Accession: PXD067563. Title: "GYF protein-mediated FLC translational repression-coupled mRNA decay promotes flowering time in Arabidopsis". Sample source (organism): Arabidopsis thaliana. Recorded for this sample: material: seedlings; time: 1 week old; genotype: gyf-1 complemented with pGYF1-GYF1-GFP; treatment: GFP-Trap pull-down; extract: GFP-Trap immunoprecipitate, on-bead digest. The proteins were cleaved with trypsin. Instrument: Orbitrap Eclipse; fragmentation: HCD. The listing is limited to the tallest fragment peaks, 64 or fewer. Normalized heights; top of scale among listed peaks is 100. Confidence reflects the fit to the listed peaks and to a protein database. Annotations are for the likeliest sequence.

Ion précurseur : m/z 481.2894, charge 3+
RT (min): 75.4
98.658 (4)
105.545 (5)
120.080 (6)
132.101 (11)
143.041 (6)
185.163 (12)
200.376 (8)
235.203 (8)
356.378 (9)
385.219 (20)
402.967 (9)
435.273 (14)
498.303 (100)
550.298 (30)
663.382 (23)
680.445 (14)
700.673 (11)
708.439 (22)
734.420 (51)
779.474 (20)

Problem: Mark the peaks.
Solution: {"y3": 435.273, "y4": 550.298, "y5": 663.382, "y6": 734.420, "b3": 385.219, "b4": 498.303, "b6": 708.439, "b7": 779.474, "a6": 680.445, "Imm-F": 120.080}

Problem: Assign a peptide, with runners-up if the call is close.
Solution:
* RIDLPIAIDFIR (0.99)

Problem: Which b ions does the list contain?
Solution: b3, b4, b6 and b7.

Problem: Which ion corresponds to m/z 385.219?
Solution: For m/z 385.219, the assignment is b3: the first 3 residues (RID), charge 1+.